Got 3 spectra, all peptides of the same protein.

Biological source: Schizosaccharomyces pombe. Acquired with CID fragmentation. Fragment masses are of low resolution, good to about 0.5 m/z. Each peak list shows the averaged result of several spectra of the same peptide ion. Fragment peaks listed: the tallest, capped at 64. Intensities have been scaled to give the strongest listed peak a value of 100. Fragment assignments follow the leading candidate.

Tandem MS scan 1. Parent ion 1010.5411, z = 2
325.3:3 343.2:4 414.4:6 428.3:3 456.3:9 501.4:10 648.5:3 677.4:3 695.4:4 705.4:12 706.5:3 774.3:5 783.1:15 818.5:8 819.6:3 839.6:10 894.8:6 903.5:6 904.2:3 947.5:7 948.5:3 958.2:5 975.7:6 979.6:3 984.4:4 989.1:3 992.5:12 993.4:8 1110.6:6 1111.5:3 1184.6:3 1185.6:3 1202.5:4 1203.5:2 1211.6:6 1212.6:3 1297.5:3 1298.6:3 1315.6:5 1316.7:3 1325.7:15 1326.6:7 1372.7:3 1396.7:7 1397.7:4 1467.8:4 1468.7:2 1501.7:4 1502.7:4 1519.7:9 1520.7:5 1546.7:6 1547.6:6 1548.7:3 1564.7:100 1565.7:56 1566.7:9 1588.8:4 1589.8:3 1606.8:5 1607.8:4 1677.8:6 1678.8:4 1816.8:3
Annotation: {"y4": 414.4, "y5 +S": 501.4, "y6 +F": 648.5, "y7 +G": 705.4, "y8 +L": 818.5, "y9 +E": 947.5, "y10 +Y": 1110.6, "y11 +T": 1211.6, "y12 +N": 1325.7, "y13 +A": 1396.7, "y14 +A": 1467.8, "y15 +P": 1564.7, "y15++": 783.1, "y16 +L": 1677.8, "y16++": 839.6, "y17++ +Q": 903.5, "b3 +LTQ": 343.2, "b4 +L": 456.3, "b7 +PAA": 695.4, "b11": 1202.5, "b12 +L": 1315.6, "b13 +G": 1372.7, "b14 +F": 1519.7, "b15 +S": 1606.8, "y15-H2O": 1546.7, "b3-H2O": 325.3, "b7-H2O": 677.4, "b11-H2O": 1184.6, "b14-H2O": 1501.7, "b15-H2O": 1588.8, "a4": 428.3, "y7 iso1": 706.5, "y8 iso1": 819.6, "y9 iso1": 948.5, "y10 iso1": 1111.5, "b11 iso1": 1203.5, "y11 iso1": 1212.6, "b12 iso1": 1316.7, "y12 iso1": 1326.6, "y13 iso1": 1397.7, "y14 iso1": 1468.7, "b14 iso1": 1520.7, "y15-H2O iso1": 1547.6, "y15 iso1": 1565.7, "b15 iso1": 1607.8, "y16 iso1": 1678.8}
Candidate peptides:
1) LTQLPAANTYELGFSPLGK - very strong, 99%

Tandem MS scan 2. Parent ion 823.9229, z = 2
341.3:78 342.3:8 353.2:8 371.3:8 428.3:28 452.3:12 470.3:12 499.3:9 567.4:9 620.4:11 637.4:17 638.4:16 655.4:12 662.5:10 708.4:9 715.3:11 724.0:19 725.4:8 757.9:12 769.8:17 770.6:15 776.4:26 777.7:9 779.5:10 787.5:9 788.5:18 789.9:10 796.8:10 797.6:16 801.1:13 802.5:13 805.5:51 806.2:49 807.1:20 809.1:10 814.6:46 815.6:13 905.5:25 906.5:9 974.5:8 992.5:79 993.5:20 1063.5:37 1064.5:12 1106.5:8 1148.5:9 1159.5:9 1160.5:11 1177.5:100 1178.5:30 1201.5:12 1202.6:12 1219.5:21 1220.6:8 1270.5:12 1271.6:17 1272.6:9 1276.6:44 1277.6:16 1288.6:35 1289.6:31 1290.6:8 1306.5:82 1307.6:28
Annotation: {"y3 +PPK": 341.3, "y4 +S": 428.3, "y5 +A": 499.3, "y6 +Y": 662.5, "y7 +N": 776.4, "y8 +E": 905.5, "y9 +S": 992.5, "y10 +A": 1063.5, "y11 +N": 1177.5, "y12 +V": 1276.6, "y14++ +GL": 724.0, "b4": 371.3, "b5 +V": 470.3, "b7 +NA": 655.4, "b11": 1148.5, "b12 +A": 1219.5, "b13 +S": 1306.5, "y9-H2O": 974.5, "y11-H2O": 1159.5, "y11-NH3": 1160.5, "b4-H2O": 353.2, "b5-H2O": 452.3, "b6-NH3": 567.4, "b7-H2O": 637.4, "b8-NH3": 725.4, "b12-H2O": 1201.5, "b12-NH3": 1202.6, "b13-H2O": 1288.6, "p-H2O++": 814.6, "y8 iso1": 906.5, "y9 iso1": 993.5, "y10 iso1": 1064.5, "y11 iso1": 1178.5, "b12 iso1": 1220.6, "y12 iso1": 1277.6, "b13-H2O iso1": 1289.6, "b13 iso1": 1307.6}
Candidate peptides:
1) SIGLVNASENYASPPK - very strong, 99%

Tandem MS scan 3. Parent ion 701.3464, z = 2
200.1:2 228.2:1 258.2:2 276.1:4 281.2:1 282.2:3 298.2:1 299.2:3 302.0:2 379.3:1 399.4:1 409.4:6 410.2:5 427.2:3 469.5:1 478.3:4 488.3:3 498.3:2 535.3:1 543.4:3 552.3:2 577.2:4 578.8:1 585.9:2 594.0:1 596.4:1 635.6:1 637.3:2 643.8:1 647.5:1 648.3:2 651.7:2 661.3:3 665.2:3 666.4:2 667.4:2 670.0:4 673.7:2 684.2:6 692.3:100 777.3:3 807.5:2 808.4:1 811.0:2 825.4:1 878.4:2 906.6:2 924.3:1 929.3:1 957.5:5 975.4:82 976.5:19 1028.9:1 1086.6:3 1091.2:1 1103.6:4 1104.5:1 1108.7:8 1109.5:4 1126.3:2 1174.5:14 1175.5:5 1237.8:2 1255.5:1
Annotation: {"y2 +EK": 276.1, "y4 +SD": 478.3, "y5 +V": 577.2, "y7 +AE": 777.3, "y8 +T": 878.4, "y9 +P": 975.4, "y9++": 488.3, "y10 +Q": 1103.6, "y10++": 552.3, "y11 +A": 1174.5, "y12++ +V": 637.3, "b3 +QVA": 299.2, "b4 +Q": 427.2, "b8": 825.4, "y2-H2O": 258.2, "y9-H2O": 957.5, "b3-NH3": 282.2, "p-H2O++": 692.3, "y9 iso1": 976.5, "y10 iso1": 1104.5, "y11 iso1": 1175.5}
Candidate peptides:
1) QVAQPTAEVSDEK - very strong, 99%

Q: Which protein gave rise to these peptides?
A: Eukaryotic translation initiation factor 2A (SPBC4B4.04, O74965).

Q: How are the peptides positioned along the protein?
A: SIGLVNASENYASPPK (14-29), LTQLPAANTYELGFSPLGK (68-86), QVAQPTAEVSDEK (512-524).

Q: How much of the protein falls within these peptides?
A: Covered residues: 48/576 (8%).